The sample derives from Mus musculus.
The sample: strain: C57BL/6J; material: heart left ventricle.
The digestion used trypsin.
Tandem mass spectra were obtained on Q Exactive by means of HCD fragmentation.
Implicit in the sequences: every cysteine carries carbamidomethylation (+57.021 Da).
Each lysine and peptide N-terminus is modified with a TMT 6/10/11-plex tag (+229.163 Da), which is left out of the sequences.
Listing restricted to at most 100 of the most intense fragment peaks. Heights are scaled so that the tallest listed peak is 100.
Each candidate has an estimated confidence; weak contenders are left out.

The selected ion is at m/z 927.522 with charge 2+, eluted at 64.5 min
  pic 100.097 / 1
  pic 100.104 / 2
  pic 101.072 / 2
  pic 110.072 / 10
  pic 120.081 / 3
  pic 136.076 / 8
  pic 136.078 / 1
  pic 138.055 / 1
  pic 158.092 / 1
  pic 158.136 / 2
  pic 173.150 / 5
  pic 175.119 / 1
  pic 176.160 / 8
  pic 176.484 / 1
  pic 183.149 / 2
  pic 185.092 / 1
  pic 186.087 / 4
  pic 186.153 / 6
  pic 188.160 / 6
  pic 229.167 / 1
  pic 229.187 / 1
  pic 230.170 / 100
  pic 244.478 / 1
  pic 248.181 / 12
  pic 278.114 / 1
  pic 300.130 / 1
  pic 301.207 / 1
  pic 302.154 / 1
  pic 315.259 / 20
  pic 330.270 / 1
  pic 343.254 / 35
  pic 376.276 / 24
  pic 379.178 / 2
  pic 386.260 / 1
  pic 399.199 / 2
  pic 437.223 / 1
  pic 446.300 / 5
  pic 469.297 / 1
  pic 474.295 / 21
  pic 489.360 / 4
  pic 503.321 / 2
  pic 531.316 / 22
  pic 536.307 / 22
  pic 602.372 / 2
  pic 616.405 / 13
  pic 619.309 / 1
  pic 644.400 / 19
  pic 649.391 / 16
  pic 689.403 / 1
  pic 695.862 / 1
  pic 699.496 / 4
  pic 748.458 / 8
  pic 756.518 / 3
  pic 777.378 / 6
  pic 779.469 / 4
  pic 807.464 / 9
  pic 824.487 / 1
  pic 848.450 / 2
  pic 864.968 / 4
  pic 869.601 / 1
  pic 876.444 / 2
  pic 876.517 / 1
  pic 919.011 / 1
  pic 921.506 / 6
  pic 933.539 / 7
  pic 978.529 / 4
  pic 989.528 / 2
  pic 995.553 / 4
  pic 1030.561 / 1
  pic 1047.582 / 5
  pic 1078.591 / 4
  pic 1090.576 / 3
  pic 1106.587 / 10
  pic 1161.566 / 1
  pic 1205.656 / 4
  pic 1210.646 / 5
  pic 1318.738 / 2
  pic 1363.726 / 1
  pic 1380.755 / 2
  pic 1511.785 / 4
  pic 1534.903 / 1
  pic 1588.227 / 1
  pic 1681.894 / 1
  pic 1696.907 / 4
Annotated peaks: y1 = 376.276 | y2 = 536.307 | y3 = 649.391 | y4 = 748.458 | y5 = 876.517 | y6 = 933.539 | y7 = 1047.582 | y8 = 1210.646 | y10 = 1380.755 | y11 = 1511.785 | b1 = 343.254 | b2 = 474.295 | b3 = 531.316 | b4 = 644.400 | b5 = 807.464 | b6 = 921.506 | b7 = 978.529 | b8 = 1106.587 | b9 = 1205.656 | b10 = 1318.738 | y7-NH3 = 1030.561 | y10-NH3 = 1363.726 | a1 = 315.259 | a2 = 446.300 | a3 = 503.321 | a4 = 616.405 | a5 = 779.469 | a8 = 1078.591 | precursor-NH3++ = 919.011 | int. GQ-CO = 158.092 | int. GQ = 186.087 | int. YN = 278.114 | int. NGQ = 300.130 | int. MGL = 302.154 | int. NGQV = 399.199 | Q immonium = 101.072 | Y immonium = 136.076 | cleaved tag = 230.170
Shortlist:
* LMGLYNGQVLCK [99%]
Modifications: only the fixed ones
Chemical formula: C77[13C]8H142N18[15N]2O21S2
Calculated mass: 1853.0309 Da
Explained intensity: 76%
Backbone bonds with an ion: 11 of 11
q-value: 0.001
Source protein: Trifunctional enzyme subunit alpha, mitochondrial (Hadha, Q8BMS1)
Residues: 339-350
Taxon: Mus musculus